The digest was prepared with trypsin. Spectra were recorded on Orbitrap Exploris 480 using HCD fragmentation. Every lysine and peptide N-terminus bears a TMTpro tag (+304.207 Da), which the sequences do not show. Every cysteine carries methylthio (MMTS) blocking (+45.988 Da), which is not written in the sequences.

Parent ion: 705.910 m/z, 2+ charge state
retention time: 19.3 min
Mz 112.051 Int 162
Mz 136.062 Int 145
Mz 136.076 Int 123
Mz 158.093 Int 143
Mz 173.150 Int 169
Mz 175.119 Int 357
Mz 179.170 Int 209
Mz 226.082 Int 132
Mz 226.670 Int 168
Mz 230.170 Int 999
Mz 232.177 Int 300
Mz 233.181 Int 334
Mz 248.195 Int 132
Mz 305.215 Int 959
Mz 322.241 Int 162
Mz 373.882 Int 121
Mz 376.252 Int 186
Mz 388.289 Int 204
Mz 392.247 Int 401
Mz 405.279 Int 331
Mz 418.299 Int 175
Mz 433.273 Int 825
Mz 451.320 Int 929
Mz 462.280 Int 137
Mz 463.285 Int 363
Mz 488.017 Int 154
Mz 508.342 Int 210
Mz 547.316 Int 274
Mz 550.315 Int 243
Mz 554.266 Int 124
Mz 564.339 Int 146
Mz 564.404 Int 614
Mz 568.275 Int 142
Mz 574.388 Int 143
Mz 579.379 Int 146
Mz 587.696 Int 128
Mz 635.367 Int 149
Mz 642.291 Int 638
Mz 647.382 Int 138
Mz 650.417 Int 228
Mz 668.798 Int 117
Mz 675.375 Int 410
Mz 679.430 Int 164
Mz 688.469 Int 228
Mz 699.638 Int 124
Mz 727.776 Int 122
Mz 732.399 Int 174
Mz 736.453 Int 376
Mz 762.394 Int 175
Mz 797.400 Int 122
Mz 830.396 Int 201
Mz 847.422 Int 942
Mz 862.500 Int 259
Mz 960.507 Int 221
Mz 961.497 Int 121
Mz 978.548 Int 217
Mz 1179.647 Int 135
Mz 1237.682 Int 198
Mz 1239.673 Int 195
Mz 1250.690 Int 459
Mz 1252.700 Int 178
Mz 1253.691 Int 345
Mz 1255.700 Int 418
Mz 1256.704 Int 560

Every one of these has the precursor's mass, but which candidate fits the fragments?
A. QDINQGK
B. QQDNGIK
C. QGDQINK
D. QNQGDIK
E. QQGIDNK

D, which is QNQGDIK. Compare the matched b and y ions: 5 for A, 6 for B, 4 for C, 11 for D and 4 for E.

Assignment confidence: 0.99
Identified fragments:
- 305.215: cleaved tag
- 847.422: b5
- 451.320: y1
- 433.273: b1
- 564.404: y2
- 675.375: b3
- 736.453: y4
- 405.279: a1
- 547.316: b2
- 960.507: b6
- 978.548: y6
- 830.396: b5-NH3
- 732.399: b4
- 679.430: y3
- 647.382: a3